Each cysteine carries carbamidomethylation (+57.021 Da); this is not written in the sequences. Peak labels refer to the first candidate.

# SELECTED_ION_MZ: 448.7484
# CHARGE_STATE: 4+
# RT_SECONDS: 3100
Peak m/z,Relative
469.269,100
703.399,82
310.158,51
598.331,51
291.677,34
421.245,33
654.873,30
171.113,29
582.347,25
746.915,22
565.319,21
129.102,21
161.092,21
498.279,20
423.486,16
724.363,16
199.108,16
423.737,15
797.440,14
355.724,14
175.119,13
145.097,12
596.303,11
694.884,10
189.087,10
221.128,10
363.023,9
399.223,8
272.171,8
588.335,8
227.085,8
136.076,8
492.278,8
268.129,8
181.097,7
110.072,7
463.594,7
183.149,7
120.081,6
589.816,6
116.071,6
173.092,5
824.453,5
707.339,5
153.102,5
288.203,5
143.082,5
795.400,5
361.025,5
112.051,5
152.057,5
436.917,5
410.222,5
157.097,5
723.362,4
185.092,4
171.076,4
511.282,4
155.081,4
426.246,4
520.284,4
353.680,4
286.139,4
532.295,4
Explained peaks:
175.119,y1 +R
272.171,y2 +P
582.347,y5 +PGR
291.677,y5 2+
355.724,y6 2+ +K
421.245,y7 2+ +M
598.331,y8 2+ +K[+226.0776]
399.223,y8 3+
654.873,y9 2+ +L
436.917,y9 3+
703.399,y10 2+ +P
469.269,y10 3+
746.915,y11 2+ +S
498.279,y11 3+
797.440,y12 2+ +T
423.486,y13 4+ +P
199.108,b2 +TP
565.319,y5-NH3
824.453,y7-NH3
589.816,y8-NH3 2+
694.884,y10-NH3 2+
181.097,b2-H2O
171.113,a2
155.081,int. PG
157.097,int. SP-CO
161.092,int. TS-CO
171.076,int. TS-H2O
185.092,int. SP
189.087,int. TS
268.129,int. PTS-H2O
286.139,int. PTS
423.737,y13 4+ iso1
Best match: TPTSPLK[+226.0776]MKPGRPR
Posterior probability: 90%
Not ruled out: none
Molecular formula: C78H134N24O20S2; Calculated mass: 1790.9648 Da; Precursor error: -0.2 ppm; Intensity explained: 71%; Bonds covered: 11 of 13; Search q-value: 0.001; Precursor neutral mass: 1790.964 Da; Order taken from the database: P10-R12

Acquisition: Sample: Mus musculus. Proteins were subjected to digestion with trypsin. MS2 spectra: HCD, acquired on LTQ Orbitrap.